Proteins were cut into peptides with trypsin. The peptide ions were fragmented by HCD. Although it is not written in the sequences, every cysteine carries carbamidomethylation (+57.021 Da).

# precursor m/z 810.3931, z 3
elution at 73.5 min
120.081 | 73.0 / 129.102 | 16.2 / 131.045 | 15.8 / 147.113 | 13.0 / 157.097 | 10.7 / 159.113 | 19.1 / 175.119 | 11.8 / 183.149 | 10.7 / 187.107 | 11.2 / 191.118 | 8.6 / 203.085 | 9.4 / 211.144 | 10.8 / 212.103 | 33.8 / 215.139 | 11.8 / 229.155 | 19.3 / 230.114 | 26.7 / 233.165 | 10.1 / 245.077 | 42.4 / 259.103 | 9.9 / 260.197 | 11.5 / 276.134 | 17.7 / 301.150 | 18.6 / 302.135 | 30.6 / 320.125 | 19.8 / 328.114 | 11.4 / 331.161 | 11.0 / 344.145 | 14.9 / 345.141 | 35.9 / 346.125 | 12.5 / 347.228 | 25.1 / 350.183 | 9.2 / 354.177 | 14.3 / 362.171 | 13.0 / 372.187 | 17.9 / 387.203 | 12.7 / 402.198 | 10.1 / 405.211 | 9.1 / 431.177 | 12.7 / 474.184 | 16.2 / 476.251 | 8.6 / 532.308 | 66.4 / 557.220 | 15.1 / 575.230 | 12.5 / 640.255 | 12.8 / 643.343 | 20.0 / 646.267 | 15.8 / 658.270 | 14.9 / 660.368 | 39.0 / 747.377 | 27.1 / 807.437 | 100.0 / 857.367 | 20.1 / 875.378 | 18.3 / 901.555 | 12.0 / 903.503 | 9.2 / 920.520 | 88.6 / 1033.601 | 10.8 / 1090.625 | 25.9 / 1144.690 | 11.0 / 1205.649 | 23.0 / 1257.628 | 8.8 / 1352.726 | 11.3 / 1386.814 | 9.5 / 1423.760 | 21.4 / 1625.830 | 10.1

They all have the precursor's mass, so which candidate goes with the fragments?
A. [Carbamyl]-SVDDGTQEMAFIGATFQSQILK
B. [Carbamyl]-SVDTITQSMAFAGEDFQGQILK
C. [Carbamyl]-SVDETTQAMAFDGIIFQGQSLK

Answer: C

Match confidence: 99%
Explained peaks:
- y1, 147.11
- y2, 260.20
- y3, 347.23
- y5, 532.31
- y6, 660.37
- y7, 807.44
- y8, 920.52
- y9, 1033.60
- y10, 1090.63
- y11, 1205.65
- y12, 1352.73
- y13, 1423.76
- y15, 1625.83
- b1, 131.05
- b2, 230.11
- b3, 345.14
- b4, 474.18
- b5, 575.23
- b8, 875.38
- y1-H2O, 129.10
- y6-NH3, 643.34
- b2-H2O, 212.10
- b5-H2O, 557.22
- b6-H2O, 658.27
- b8-H2O, 857.37
- internal AM, 203.09
- internal DE, 245.08
- internal FQ, 276.13
- internal TQA, 301.15
- internal FDG, 320.13
- internal DET-H2O, 328.11
- internal TTQ, 331.16
- internal VDE, 344.15
- internal DET, 346.13
- internal TTQA, 402.20
- immonium F, 120.08